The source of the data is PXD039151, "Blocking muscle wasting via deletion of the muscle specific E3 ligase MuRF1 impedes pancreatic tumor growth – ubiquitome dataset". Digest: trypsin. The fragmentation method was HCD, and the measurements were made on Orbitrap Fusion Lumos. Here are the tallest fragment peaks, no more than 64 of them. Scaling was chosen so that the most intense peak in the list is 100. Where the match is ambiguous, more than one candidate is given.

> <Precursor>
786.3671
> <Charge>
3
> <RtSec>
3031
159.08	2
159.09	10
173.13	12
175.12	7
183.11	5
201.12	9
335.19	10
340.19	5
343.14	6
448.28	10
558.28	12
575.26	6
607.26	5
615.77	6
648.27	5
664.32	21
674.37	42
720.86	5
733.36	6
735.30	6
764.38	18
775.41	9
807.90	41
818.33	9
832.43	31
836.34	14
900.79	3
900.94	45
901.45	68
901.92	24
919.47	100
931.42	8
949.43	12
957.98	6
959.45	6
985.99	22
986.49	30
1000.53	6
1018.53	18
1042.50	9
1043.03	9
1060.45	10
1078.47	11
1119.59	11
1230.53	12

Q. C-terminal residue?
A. The residue is lysine (K).

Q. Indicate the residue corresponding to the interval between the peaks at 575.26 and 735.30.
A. It works out to 160.04, which fits cysteine (C) with carbamidomethylation (residue mass 160.03).

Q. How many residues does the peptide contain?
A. It contains 22 residues.

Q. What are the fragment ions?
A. y3 335.19; y4 448.28; y6 674.37; y7 775.41; y8 832.43; y9 919.47; y10 1018.53; y11 1119.59; b2 201.12; b6 575.26; b7 735.30; b8 836.34; b9 949.43; b10 1078.47; y9-18 901.45; y10-18 1000.53; b2-18 183.11; b8-18 818.33; b9-18 931.42; b10-18 1060.45; a2 173.13; internal-TG 159.08; internal-PEL 340.19

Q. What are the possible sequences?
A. VTTGDTC[Carbamidomethyl]TLEC[Carbamidomethyl]TVSGTPELSTK (prob. 99%)

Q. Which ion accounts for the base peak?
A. The signal at m/z 919.47 corresponds to y9, namely the last 9 residues (SGTPELSTK), charge 1+.

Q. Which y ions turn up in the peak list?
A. y3, y4, y6, y7, y8, y9, y10 and y11.

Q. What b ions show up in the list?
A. b2, b6, b7, b8, b9 and b10.

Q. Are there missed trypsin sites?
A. None were missed.